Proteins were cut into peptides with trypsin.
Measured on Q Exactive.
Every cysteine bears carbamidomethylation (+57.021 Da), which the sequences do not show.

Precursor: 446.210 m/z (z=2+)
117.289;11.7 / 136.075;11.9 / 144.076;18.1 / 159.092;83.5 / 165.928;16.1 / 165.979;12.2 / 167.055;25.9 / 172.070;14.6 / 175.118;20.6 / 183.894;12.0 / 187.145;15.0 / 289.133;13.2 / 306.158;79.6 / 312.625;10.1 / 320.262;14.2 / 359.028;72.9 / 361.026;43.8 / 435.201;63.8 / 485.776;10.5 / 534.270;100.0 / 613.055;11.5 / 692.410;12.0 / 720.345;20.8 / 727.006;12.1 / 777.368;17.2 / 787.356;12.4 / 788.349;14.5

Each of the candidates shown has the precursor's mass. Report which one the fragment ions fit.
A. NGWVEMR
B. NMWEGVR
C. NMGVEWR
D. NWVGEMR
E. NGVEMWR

Option A.

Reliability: 0.99
What each peak is:
- a2, 144.076
- Imm-W, 159.092
- b2, 172.070
- y1, 175.118
- y2-17, 289.133
- y2, 306.158
- y3, 435.201
- y4, 534.270
- y5, 720.345
- y6, 777.368